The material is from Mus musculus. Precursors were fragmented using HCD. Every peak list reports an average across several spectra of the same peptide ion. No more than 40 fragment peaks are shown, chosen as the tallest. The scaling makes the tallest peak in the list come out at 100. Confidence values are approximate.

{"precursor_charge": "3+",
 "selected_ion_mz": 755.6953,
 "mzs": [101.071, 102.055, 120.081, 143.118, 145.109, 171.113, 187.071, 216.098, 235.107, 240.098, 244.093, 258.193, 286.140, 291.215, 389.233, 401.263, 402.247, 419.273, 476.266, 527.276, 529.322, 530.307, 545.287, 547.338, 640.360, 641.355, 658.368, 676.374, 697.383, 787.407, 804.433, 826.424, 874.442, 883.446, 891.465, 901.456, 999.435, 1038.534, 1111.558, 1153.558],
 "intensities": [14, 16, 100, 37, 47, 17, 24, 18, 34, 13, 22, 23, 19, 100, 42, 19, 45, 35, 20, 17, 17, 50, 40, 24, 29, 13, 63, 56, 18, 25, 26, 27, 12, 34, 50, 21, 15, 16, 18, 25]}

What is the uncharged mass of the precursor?
2264.064 Da [(m/z − 1.00728) × 3].

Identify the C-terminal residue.
Lysine (K).

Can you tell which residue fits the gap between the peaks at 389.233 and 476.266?
The two peaks differ by 87.033; this matches serine (S), residue mass 87.032.

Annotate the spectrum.
immonium Q at 101.071 | immonium E at 102.055 | immonium F at 120.081 | int. IG-CO at 143.118 | tag ion at 145.109 | int. IG at 171.113 | int. GE at 187.071 | int. SQ at 216.098 | int. FS at 235.107 | int. GEG at 244.093 | b1 at 258.193 | int. GID at 286.140 | y1 at 291.215 | b2 at 389.233 | y2-H2O at 401.263 | y2-NH3 at 402.247 | y2 at 419.273 | b3 at 476.266 | y3-H2O at 529.322 | y3-NH3 at 530.307 | b4-H3PO4 at 545.287 | b5-H3PO4 at 658.368 | y4 at 676.374 | y5-NH3 at 787.407 | y5 at 804.433 | y6-NH3 at 874.442 | y6 at 891.465 | b8-H3PO4 at 901.456 | b8 at 999.435 | y7 at 1038.534 | y8 at 1153.558

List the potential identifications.
[+144.1021]-IMSS[+79.9663]IGEGIDFSQEQQK[+144.1021] (highly likely)

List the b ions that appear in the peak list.
b1, b2, b3 and b8.

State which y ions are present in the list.
y1, y2, y4, y5, y6, y7 and y8.

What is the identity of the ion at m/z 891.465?
mz=891.465; ion=y6; description=the last 6 residues (SQEQQK), charge 1+

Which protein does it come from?
Ankyrin repeat and SAM domain-containing protein 1A (Anks1a, P59672), residues 690 to 706.